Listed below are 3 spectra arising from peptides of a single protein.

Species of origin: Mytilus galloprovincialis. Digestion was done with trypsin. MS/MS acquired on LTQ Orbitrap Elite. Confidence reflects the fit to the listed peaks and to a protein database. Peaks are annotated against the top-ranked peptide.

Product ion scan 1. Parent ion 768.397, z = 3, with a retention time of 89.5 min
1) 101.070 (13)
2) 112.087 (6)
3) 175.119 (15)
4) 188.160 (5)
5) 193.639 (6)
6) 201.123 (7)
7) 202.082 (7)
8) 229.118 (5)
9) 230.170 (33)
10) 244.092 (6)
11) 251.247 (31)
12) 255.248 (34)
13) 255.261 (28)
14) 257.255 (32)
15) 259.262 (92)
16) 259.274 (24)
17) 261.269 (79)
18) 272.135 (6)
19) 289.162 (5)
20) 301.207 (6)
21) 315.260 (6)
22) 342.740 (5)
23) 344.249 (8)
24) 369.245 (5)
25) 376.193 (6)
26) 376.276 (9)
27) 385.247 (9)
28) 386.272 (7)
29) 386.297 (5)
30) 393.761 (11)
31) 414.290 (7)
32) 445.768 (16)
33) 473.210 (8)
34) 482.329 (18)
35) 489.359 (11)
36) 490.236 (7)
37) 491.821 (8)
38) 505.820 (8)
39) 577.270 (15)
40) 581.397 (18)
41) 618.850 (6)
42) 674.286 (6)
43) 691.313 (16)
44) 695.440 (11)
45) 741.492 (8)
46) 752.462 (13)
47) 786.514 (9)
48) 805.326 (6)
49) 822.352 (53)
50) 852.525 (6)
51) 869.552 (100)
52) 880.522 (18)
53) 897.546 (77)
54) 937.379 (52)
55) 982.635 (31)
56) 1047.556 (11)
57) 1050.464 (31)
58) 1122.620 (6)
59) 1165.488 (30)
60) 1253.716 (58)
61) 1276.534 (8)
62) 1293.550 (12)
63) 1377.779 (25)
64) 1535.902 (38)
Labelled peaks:
175.119  y(1) +R
289.162  y(2) +N
376.193  y(3) +S
490.236  y(4) +N
577.270  y(5) +S
691.313  y(6) +N
822.352  y(7) +M
937.379  y(8) +D
1050.464  y(9) +I
1165.488  y(10) +D
1293.550  y(11) +Q
386.272  b(1) +[+229.1629]-R
193.639  b(1)²⁺
385.247  b(5)²⁺
897.546  b(6) +Q
505.820  b(7)²⁺ +L
1253.716  b(9) +QD
272.135  y(2)-NH3
473.210  y(4)-NH3
674.286  y(6)-NH3
805.326  y(7)-NH3
482.329  b(2)-NH3
581.397  b(3)-NH3
695.440  b(4)-NH3
752.462  b(5)-NH3
880.522  b(6)-NH3
618.850  b(9)-NH3²⁺
869.552  a(6)
201.123  int(DI-CO)
202.082  int(NS)
229.118  int(DI)
244.092  int(QD)
101.070  imm Q
112.087  imm R-NH3
230.170  cleaved tag
Best hit: [+229.1629]-RIVNGQLQDIDMNSNSNR, probability 99%

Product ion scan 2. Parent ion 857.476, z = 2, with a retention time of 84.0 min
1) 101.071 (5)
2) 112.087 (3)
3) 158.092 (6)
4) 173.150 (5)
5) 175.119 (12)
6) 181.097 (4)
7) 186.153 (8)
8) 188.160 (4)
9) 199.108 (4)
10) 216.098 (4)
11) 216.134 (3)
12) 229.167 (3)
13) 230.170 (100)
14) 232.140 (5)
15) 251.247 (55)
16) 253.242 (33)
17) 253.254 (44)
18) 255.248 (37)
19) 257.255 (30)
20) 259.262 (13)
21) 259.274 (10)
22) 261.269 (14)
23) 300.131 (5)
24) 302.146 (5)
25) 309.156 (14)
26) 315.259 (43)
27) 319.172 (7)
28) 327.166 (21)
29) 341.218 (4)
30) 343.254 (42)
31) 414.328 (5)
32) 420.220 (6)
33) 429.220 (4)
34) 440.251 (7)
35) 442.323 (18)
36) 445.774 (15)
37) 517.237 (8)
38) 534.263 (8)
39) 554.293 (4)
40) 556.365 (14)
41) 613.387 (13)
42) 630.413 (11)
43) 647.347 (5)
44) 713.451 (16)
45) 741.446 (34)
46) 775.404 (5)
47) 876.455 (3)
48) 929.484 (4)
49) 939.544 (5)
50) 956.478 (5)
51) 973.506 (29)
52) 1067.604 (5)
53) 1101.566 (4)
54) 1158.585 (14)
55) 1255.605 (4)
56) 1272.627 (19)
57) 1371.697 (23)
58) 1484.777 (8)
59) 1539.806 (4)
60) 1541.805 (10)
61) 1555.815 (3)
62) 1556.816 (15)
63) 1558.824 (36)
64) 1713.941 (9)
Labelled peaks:
175.119  y(1) +R
232.140  y(2) +G
319.172  y(3) +S
420.220  y(4) +T
534.263  y(5) +N
647.347  y(6) +I
775.404  y(7) +Q
876.455  y(8) +T
973.506  y(9) +P
1101.566  y(10) +Q
1158.585  y(11) +G
1272.627  y(12) +N
1371.697  y(13) +V
343.254  b(1) +[+229.1629]-I
442.323  b(2) +V
556.365  b(3) +N
613.387  b(4) +G
741.446  b(5) +Q
939.544  b(7) +PT
1067.604  b(8) +Q
158.092  y(1)-NH3
302.146  y(3)-NH3
517.237  y(5)-NH3
956.478  y(9)-NH3
1255.605  y(12)-NH3
315.259  a(1)
414.328  a(2)
713.451  a(5)
1713.941  prec
300.131  int(NGQ)
309.156  int(QPT-H2O)
327.166  int(QPT)
440.251  int(PTQI)
554.293  int(PTQIN)
101.071  imm Q
112.087  imm R-NH3
230.170  cleaved tag
Best hit: [+229.1629]-IVNGQPTQINTSGR, probability 99%

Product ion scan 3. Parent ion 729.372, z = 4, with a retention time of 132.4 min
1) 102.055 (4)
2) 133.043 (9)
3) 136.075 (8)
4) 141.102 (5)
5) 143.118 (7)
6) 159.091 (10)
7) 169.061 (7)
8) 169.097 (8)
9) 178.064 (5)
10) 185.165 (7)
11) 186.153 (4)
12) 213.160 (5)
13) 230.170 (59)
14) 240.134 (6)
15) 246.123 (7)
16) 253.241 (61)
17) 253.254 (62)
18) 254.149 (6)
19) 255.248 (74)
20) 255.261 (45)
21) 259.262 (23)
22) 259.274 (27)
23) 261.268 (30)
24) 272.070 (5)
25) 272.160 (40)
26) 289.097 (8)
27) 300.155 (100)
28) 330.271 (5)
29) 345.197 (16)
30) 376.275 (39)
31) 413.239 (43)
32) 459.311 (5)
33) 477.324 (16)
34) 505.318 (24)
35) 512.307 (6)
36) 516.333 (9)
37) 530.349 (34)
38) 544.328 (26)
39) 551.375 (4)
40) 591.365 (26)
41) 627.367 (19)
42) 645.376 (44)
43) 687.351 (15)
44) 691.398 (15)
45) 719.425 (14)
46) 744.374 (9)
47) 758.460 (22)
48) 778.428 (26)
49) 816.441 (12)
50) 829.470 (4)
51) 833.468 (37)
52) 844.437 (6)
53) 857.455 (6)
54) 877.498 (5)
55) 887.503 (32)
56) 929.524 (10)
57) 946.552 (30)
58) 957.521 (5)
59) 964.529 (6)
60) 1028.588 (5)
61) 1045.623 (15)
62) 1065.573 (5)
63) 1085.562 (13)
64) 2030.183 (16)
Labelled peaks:
376.275  y(1) +K[+229.1629]
505.318  y(2) +E
691.398  y(3) +W
778.428  y(4) +S
877.498  y(5) +V
964.529  y(6) +S
1065.573  y(7) +T
544.328  b(4)
645.376  b(5) +T
758.460  b(6) +L
887.503  b(7) +E
627.367  b(5)-H2O
516.333  a(4)
240.134  int(PAA)
102.055  imm E
133.043  imm C(cam)
136.075  imm Y
159.091  imm W
230.170  cleaved tag
Best hit: [+229.1629]-GASVTLEC[+57.0215]QYSANPAATSVSWEK[+229.1629], probability 99%

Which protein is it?
Hemicentin (MGAL_10B047027, A0A8B6FU41).